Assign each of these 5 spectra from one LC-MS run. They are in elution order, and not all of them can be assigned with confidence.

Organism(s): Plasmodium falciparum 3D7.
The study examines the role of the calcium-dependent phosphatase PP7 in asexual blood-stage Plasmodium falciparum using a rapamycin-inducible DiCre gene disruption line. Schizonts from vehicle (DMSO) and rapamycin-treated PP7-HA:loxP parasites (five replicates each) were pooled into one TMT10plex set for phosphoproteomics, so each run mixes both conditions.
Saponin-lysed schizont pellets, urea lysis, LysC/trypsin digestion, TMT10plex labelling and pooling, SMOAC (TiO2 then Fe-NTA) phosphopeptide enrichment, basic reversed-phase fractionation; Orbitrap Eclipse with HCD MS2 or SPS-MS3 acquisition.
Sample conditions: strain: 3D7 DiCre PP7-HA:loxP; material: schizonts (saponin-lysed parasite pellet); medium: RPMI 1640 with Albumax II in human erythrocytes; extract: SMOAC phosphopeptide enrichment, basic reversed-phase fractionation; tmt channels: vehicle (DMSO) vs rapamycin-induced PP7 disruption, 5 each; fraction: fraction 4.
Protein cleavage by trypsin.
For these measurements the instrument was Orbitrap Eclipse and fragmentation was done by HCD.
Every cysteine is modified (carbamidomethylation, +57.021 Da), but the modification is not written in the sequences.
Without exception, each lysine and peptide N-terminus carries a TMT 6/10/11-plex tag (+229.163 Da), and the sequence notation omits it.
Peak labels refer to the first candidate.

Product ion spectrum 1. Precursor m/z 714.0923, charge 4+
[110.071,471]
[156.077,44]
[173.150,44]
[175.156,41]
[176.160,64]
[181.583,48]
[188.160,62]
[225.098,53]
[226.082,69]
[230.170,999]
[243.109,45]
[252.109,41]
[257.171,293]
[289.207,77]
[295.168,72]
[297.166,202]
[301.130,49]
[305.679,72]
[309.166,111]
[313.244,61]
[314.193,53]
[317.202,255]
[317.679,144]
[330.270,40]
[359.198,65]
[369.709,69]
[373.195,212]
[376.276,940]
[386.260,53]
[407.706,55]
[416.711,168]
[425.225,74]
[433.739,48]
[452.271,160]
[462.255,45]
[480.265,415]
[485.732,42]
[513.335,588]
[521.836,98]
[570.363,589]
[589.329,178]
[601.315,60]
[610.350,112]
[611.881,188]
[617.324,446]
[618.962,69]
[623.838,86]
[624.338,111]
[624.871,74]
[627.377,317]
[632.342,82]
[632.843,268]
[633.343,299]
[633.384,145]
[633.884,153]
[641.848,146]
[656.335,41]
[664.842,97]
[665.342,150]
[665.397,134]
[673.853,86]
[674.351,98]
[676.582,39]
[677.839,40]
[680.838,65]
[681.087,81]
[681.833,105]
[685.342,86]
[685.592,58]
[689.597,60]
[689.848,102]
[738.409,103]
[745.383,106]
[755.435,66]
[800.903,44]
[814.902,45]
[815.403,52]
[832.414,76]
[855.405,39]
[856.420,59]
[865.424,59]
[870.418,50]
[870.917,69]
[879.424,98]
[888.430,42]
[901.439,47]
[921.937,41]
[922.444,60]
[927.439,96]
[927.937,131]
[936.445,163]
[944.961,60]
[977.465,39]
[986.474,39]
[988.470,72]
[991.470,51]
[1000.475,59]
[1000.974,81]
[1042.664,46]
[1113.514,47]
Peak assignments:
| m/z | ion |
|---|---|
| 376.276 | y1 +K |
| 513.335 | y2 +H |
| 257.171 | y2 2+ |
| 627.377 | y3 +N |
| 314.193 | y3 2+ |
| 755.435 | y4 +Q |
| 295.168 | y5 3+ +Q |
| 685.342 | y9 2+ |
| 317.202 | b1 +S |
| 480.265 | b2 +Y |
| 617.324 | b3 +H |
| 309.166 | b3 2+ |
| 745.383 | b4 +Q |
| 373.195 | b4 2+ |
| 832.414 | b5 +S |
| 416.711 | b5 2+ |
| 610.350 | y3-NH3 |
| 305.679 | y3-NH3 2+ |
| 738.409 | y4-NH3 |
| 369.709 | y4-NH3 2+ |
| 433.739 | y5-NH3 2+ |
| 462.255 | b2-H2O |
| 407.706 | b5-H2O 2+ |
| 901.439 | b6-H2O |
| 988.470 | b7-H3PO4 |
| 814.902 | b12-H3PO4 2+ |
| 879.424 | b13-H3PO4 2+ |
| 936.445 | b14-H3PO4 2+ |
| 1000.475 | b15-H3PO4 2+ |
| 289.207 | a1 |
| 452.271 | a2 |
| 589.329 | a3 |
| 243.109 | internal QN |
| 252.109 | internal NH |
| 301.130 | internal YH |
| 110.071 | immonium H |
| 230.170 | tag ion |
| 815.403 | b12-H3PO4 2+ iso1 |
| 1000.974 | b15-H3PO4 2+ iso1 |
Assignment: SYHQSSS(+79.97)LRQNEENQQNHK via the M+1 peak
Assignment confidence: 0.50
Other contenders: SYHQSS(+79.97)SLRQNEENQQNHK via the M+1 peak - 0.45; SYHQS(+79.97)SSLRQNEENQQNHK via the M+1 peak - 0.05

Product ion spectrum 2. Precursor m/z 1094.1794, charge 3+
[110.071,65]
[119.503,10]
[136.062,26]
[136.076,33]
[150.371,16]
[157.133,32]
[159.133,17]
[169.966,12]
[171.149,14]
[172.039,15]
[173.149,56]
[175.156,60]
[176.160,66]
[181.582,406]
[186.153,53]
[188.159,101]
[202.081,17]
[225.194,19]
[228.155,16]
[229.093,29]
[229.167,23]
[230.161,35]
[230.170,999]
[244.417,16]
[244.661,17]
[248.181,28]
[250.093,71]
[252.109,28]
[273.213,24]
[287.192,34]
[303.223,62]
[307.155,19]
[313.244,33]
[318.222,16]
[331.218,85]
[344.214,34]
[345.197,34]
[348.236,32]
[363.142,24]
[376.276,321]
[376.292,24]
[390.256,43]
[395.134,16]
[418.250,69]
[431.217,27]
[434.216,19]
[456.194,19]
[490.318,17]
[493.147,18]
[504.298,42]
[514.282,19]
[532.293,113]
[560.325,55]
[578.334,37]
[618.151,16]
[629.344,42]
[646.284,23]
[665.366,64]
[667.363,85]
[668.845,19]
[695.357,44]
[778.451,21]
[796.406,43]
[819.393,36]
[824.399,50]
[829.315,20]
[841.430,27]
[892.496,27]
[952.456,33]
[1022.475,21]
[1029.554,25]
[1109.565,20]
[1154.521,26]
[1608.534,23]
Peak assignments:
| m/z | ion |
|---|---|
| 376.276 | y1 +K |
| 578.334 | y3 +SD |
| 665.366 | y4 +S |
| 778.451 | y5 +I |
| 892.496 | y6 +N |
| 1029.554 | y7 +H |
| 331.218 | b1 +T |
| 418.250 | b2 +S |
| 532.293 | b3 +N |
| 695.357 | b4 +Y |
| 824.399 | b5 +E |
| 952.456 | b6 +Q |
| 560.325 | y3-H2O |
| 514.282 | b3-H2O |
| 303.223 | a1 |
| 390.256 | a2 |
| 504.298 | a3 |
| 667.363 | a4 |
| 796.406 | a5 |
| 110.071 | immonium H |
| 136.076 | immonium Y |
| 230.170 | tag ion |
Assignment: TSNYEQS(+79.97)NNTN(+0.98)SKDEHNISSDK
Assignment confidence: 0.30
Other contenders: TSNYEQS(+79.97)N(+0.98)NTNSKDEHNISSDK - 0.25; TSNYEQS(+79.97)NN(+0.98)TNSKDEHNISSDK - 0.20; TSNYEQS(+79.97)NNTNSKDEHNISSDK via the M+1 peak - 0.10; another sequence or form - 0.15

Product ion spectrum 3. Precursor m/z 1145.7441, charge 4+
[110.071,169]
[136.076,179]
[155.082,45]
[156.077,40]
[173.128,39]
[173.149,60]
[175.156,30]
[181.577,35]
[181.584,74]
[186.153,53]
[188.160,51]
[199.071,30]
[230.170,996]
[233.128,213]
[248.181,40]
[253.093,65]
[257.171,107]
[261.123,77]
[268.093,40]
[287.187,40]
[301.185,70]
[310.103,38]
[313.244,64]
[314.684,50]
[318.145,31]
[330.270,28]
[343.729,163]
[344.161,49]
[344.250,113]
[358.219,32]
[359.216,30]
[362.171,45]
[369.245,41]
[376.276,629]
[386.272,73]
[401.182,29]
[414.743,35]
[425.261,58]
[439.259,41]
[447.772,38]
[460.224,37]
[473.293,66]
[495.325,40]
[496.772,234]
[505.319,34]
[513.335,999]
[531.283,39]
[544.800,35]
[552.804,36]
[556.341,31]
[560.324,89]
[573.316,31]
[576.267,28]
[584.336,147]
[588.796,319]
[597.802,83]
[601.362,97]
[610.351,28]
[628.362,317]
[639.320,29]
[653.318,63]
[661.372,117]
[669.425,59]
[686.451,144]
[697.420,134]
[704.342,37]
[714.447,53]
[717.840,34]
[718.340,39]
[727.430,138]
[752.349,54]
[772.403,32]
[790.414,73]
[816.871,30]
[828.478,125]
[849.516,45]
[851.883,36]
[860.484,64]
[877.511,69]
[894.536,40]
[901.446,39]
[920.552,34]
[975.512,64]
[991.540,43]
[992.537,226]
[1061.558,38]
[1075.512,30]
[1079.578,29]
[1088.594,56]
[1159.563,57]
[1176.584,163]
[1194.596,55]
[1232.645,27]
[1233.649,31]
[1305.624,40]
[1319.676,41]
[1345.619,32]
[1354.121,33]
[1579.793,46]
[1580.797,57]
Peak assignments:
| m/z | ion |
|---|---|
| 376.276 | y1 +K |
| 513.335 | y2 +H |
| 257.171 | y2 2+ |
| 628.362 | y3 +D |
| 314.684 | y3 2+ |
| 727.430 | y4 +V |
| 828.478 | y5 +T |
| 414.743 | y5 2+ |
| 991.540 | y6 +Y |
| 1088.594 | y7 +P |
| 544.800 | y7 2+ |
| 573.316 | y8 2+ +G |
| 1232.645 | y9 +S |
| 1319.676 | y10 +S |
| 1579.793 | y12 +PY |
| 386.272 | b1 +R |
| 601.362 | b3 +TN |
| 301.185 | b3 2+ |
| 714.447 | b4 +I |
| 877.511 | b5 +Y |
| 439.259 | b5 2+ |
| 992.537 | b6 +D |
| 496.772 | b6 2+ |
| 495.325 | y2-H2O |
| 610.351 | y3-H2O |
| 584.336 | b3-NH3 |
| 697.420 | b4-NH3 |
| 860.484 | b5-NH3 |
| 975.512 | b6-NH3 |
| 1061.558 | b7-H3PO4 |
| 531.283 | b7-H3PO4 2+ |
| 1176.584 | b8-H3PO4 |
| 588.796 | b8-H3PO4 2+ |
| 1305.624 | b9-H3PO4 |
| 653.318 | b9-H3PO4 2+ |
| 717.840 | b10-H3PO4 2+ |
| 686.451 | a4 |
| 849.516 | a5 |
| 155.082 | internal GP |
| 233.128 | internal PY-CO |
| 253.093 | internal DH |
| 261.123 | internal PY |
| 318.145 | internal GPY |
| 344.161 | internal PYT-H2O |
| 362.171 | internal PYT |
| 473.293 | internal KD |
| 560.324 | internal SKD |
| 576.267 | internal PYTVD |
| 661.372 | internal TSKD |
| 110.071 | immonium H |
| 136.076 | immonium Y |
| 230.170 | tag ion |
| 718.340 | b10-H3PO4 2+ iso1 |
| 1233.649 | y9 iso1 |
| 1580.797 | y12 iso1 |
Assignment: RTNIYDS(+79.97)DEESES(+79.97)S(+79.97)EETSKDPYSSGPYTVDHK
Assignment confidence: 0.30
Other contenders: RTNIYDS(+79.97)DEES(+79.97)ESS(+79.97)EETSKDPYSSGPYTVDHK - 0.30; RTNIYDS(+79.97)DEES(+79.97)ES(+79.97)SEETSKDPYSSGPYTVDHK - 0.30

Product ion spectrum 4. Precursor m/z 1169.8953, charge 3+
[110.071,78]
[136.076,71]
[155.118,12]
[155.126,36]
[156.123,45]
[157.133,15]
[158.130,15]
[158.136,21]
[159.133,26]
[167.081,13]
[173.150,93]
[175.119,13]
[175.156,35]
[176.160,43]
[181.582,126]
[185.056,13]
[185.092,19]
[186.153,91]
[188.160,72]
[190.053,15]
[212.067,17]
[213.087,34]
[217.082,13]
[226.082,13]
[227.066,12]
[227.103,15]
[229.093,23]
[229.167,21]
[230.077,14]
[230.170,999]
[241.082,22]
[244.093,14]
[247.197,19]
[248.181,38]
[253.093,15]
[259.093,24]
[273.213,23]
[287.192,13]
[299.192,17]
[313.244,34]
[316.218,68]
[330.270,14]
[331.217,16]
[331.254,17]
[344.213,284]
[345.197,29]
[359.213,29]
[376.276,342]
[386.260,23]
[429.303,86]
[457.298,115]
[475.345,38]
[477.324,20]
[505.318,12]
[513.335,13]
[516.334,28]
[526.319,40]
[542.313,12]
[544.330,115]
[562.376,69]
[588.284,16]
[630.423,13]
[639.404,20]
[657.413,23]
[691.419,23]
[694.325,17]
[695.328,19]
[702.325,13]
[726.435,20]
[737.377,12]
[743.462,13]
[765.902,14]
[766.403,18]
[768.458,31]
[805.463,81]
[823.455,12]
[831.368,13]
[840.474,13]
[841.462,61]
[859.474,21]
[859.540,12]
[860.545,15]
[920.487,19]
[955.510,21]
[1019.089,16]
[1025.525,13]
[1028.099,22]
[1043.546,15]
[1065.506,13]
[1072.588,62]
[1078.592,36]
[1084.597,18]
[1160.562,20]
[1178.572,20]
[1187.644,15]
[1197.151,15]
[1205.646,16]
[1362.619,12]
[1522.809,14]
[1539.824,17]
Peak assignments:
| m/z | ion |
|---|---|
| 376.276 | y1 +K |
| 475.345 | y2 +V |
| 562.376 | y3 +S |
| 691.419 | y4 +E |
| 805.463 | y5 +N |
| 920.487 | y6 +D |
| 1178.572 | y8 +EE |
| 344.213 | b1 +N |
| 457.298 | b2 +L |
| 544.330 | b3 +S |
| 657.413 | b4 +L |
| 1160.562 | y8-H2O |
| 1362.619 | y10-H3PO4 |
| 526.319 | b3-H2O |
| 639.404 | b4-H2O |
| 726.435 | b5-H3PO4 |
| 841.462 | b6-H3PO4 |
| 955.510 | b7-H3PO4 |
| 316.218 | a1 |
| 429.303 | a2 |
| 516.334 | a3 |
| 230.170 | tag ion |
Assignment: NLSLS(+79.97)DNS(+79.97)LKKS(+79.97)DEEDNESVK
Assignment confidence: 0.90
Elemental formula: C127[13C]16H242N31[15N]4O59P3 | Stretches of unproven order: S5-D13

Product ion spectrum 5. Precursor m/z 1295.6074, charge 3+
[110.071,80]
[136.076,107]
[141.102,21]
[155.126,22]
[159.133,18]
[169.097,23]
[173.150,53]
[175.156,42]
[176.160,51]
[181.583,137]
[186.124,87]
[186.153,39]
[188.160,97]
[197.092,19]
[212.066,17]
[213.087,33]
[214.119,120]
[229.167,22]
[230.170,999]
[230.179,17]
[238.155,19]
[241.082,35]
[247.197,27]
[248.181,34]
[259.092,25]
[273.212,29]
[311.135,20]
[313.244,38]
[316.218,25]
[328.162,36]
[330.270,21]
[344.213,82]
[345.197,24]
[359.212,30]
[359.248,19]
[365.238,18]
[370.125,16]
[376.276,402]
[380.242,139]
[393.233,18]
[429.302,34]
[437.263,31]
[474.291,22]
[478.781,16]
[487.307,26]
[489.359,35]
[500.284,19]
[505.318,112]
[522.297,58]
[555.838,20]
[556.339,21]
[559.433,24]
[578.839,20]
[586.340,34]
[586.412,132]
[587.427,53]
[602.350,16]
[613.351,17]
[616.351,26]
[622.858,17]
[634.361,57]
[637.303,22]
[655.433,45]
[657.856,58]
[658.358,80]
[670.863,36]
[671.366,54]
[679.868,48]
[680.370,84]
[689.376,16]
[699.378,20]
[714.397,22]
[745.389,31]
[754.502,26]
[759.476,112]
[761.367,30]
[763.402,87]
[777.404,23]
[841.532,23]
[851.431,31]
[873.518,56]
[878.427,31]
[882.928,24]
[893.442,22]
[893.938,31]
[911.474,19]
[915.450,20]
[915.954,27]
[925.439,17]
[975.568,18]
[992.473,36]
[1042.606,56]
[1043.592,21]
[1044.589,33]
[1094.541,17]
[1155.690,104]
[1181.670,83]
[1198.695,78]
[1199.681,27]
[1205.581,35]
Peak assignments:
| m/z | ion |
|---|---|
| 376.276 | y1 +K |
| 505.318 | y2 +E |
| 634.361 | y3 +E |
| 763.402 | y4 +E |
| 878.427 | y5 +D |
| 992.473 | y6 +N |
| 1205.581 | y8 +NV |
| 587.427 | b1 +K |
| 759.476 | b3 +GD |
| 380.242 | b3 2+ |
| 873.518 | b4 +N |
| 437.263 | b4 2+ |
| 359.248 | y1-NH3 |
| 487.307 | y2-H2O |
| 616.351 | y3-H2O |
| 745.389 | y4-H2O |
| 478.781 | b5-H3PO4 2+ |
| 1043.592 | b6-H3PO4 |
| 522.297 | b6-H3PO4 2+ |
| 578.839 | b7-H3PO4 2+ |
| 679.868 | b9-H3PO4 2+ |
| 559.433 | a1 |
| 328.162 | internal NVN |
| 136.076 | immonium Y |
| 230.170 | tag ion |
| 680.370 | b9-H3PO4 2+ iso1 |
| 1044.589 | b6-H3PO4 iso1 |
Assignment: KGDNT(+79.97)SLSDM(+15.99)EEEYVNVNVNVNDEEEK via the M+1 peak
Assignment confidence: 0.75
Other contenders: KGDNTS(+79.97)LSDM(+15.99)EEEYVNVNVNVNDEEEK via the M+1 peak - 0.20